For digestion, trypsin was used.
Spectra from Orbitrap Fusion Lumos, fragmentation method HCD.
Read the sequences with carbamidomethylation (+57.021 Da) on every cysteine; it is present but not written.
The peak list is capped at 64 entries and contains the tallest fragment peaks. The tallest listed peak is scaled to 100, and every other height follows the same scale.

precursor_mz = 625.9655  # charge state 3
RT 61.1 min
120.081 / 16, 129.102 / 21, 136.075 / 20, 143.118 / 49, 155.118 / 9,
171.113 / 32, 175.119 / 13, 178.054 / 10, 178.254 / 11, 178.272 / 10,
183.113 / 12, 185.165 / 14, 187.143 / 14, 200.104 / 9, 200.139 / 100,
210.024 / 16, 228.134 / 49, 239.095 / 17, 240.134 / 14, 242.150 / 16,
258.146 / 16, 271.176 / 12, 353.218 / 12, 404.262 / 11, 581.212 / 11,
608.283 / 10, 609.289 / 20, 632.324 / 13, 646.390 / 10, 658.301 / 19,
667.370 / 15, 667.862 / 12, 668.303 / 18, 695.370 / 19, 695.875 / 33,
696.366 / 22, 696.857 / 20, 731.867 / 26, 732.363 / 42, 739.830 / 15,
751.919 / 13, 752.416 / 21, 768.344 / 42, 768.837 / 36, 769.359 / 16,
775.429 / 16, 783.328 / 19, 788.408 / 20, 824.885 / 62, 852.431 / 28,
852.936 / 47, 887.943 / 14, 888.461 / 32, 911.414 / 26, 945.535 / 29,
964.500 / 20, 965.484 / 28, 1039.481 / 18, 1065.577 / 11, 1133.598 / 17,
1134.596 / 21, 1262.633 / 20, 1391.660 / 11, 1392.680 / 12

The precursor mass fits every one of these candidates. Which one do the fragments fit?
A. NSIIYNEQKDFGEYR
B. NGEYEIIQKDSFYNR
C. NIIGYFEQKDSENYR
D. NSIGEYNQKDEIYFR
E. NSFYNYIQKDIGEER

Choice C (NIIGYFEQKDSENYR). In terms of matched b and y ions, the counts are 1 for A, 2 for B, 11 for C, 2 for D and 1 for E.

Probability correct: 99%
Peak labels: 120.081 [imm F], 136.075 [imm Y], 175.119 [y1], 200.139 [a2], 228.134 [b2], 658.301 [y10++], 668.303 [y5], 739.830 [y11++], 768.344 [y12++], 783.328 [y6], 824.885 [y13++], 911.414 [y7], 965.484 [b8], 1039.481 [y8]
Probably co-isolated: VAGALAEEGMGLEEITKR, charge 3, m/z 625.33; its peaks: 171.113 [b2], 404.262 [y3], 646.390 [y5], 775.429 [y6], 945.535 [y8], 1133.598 [y10]